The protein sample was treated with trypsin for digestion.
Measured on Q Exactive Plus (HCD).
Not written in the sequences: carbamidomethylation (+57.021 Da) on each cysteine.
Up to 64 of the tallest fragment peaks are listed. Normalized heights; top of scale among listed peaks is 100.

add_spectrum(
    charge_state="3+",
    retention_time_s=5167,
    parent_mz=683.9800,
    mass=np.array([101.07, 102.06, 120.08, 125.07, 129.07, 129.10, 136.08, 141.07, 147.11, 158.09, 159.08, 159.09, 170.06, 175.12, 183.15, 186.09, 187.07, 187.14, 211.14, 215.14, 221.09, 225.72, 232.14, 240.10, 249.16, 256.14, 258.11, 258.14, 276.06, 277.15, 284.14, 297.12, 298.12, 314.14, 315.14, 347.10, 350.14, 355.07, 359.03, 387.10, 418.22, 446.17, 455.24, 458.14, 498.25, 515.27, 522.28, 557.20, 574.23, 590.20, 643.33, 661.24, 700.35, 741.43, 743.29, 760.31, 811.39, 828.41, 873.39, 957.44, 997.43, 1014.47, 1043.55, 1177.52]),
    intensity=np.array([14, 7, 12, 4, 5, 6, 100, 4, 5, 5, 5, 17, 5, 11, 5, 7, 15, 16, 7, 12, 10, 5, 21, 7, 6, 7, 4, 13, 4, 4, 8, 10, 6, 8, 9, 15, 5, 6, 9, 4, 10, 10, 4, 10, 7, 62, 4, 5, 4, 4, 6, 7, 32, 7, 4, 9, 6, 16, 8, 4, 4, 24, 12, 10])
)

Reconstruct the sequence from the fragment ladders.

The precursor appears at m/z 683.9800 with charge 3+; its neutral mass is 2048.918 Da.

The y series goes from the C-terminus, and its starting value is water plus a proton (19.018):
y1 175.12: +156.10 = R
y2 232.14: +57.02 = G
y3 418.22: +186.08 = W
y4 515.27: +97.05 = P
y5 643.33: +128.06 = Q
y6 700.35: +57.02 = G
y7 828.41: +128.06 = Q
y8 957.44: +129.03 = E
y9 1014.47: +57.03 = G
y10 1177.52: +163.05 = Y
Last y ion to whole peptide (MH+): 872.41 = a gap that this step does not resolve

For the b series, read from the N-terminus and start from a proton (1.007):
b2 315.14: +314.13 = a gap that may be Q + W (this step gives no order)
b4 590.20: +275.06 = a gap that may be C(+57.02) + D (this step gives no order)
b5 661.24: +71.04 = A
b6 760.31: +99.07 = V
b7 873.39: +113.08 = L/I

Putting the steps together: [gap 314.13][gap 275.06]AVLYGEQGQPWGR. This is not a full sequence. Mass does not tell L from I, so L stands for either.

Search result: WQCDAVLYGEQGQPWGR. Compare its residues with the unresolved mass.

314.13 = WQ (calculated 314.138)
275.06 = C(+57.02)D (calculated 275.058)
Its calculated mass is 2048.916 Da, and the precursor gives 2048.918.

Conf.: 99%
Assigned peaks: 101.07 is immonium Q; 102.06 is immonium E; 136.08 is immonium Y; 158.09 is y1-NH3+; 159.08 is int(DA-CO); 159.09 is immonium W; 175.12 is y1+; 186.09 is int(QG); 187.07 is int(DA); 221.09 is int(YG); 232.14 is y2+; 240.10 is int(EQ-H2O); 249.16 is int(LY-CO); 256.14 is int(PW-CO); 258.11 is int(EQ); 258.14 is y4++; 276.06 is int(CD); 277.15 is int(LY); 284.14 is int(PW); 298.12 is b2-NH3+; 314.14 is int(QGQ); 315.14 is b2+; 347.10 is int(CDA); 350.14 is int(YGE); 418.22 is y3+; 446.17 is int(CDAV); 498.25 is y4-NH3+; 515.27 is y4+; 590.20 is b4+; 643.33 is y5+; 661.24 is b5+; 700.35 is y6+; 743.29 is b6-NH3+; 760.31 is b6+; 811.39 is y7-NH3+; 828.41 is y7+; 873.39 is b7+; 957.44 is y8+; 1014.47 is y9+; 1177.52 is y10+